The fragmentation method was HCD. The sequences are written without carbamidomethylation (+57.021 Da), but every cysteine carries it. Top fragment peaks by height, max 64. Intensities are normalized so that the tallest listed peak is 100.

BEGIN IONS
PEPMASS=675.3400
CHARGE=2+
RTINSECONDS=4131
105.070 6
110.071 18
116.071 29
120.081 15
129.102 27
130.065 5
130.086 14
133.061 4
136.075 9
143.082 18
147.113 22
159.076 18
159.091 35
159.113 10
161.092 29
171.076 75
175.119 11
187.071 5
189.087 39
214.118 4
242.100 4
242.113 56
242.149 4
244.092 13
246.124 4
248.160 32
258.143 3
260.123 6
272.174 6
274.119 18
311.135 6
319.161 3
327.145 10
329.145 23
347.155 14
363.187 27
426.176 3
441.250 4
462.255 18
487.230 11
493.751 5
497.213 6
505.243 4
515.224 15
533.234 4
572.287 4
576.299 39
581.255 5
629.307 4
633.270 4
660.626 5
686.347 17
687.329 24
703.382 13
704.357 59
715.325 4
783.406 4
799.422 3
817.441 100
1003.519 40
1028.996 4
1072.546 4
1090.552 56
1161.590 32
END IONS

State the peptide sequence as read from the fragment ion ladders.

The precursor m/z of 675.3400 at charge 2+ translates to a neutral mass of 1348.665 Da.

y series, C-terminal end first, starting from the mass of water plus a proton (19.018):
y1 147.113: +128.095 = K
y2 248.160: +101.047 = T
y3 363.187: +115.027 = D
y4 462.255: +99.068 = V
y5 576.299: +114.044 = N
y6 704.357: +128.058 = Q
y7 817.441: +113.084 = L/I
y8 1003.519: +186.078 = W
y9 1090.552: +87.033 = S
y10 1161.590: +71.038 = A
Last y ion to whole peptide (MH+): 188.08 = perhaps S + T (order unknown)

In the b series, reading runs from the N-terminus and begins at a proton (1.007):
b2 189.087: +188.080 = perhaps G + M, or S + T (order unknown)
b3 260.123: +71.036 = A
b4 347.155: +87.032 = S
b5 533.234: +186.079 = W

The steps fix [188.080]ASWLQNVDTK, where a mass stands for residues that they leave open. L = Leu or Ile.

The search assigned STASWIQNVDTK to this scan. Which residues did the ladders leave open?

ST weighs 188.080, for the gap of 188.080.
Its calculated mass is 1348.662 Da, and the precursor gives 1348.665.

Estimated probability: 0.99
Interpreted peaks: 129.102 y1-H2O; 130.086 y1-NH3; 147.113 y1; 159.076 internal AS; 159.091 immonium W; 161.092 a2; 171.076 b2-H2O; 189.087 b2; 214.118 internal NV; 242.113 b3-H2O; 242.149 internal IQ; 246.124 internal SW-CO; 248.160 y2; 260.123 b3; 274.119 internal SW; 319.161 a4; 329.145 b4-H2O; 347.155 b4; 363.187 y3; 462.255 y4; 493.751 y8-NH3++; 505.243 a5; 515.224 b5-H2O; 533.234 b5; 572.287 y10-H2O++; 576.299 y5; 686.347 y6-H2O; 687.329 y6-NH3; 704.357 y6; 799.422 y7-H2O; 817.441 y7; 1003.519 y8; 1072.546 y9-H2O; 1090.552 y9; 1161.590 y10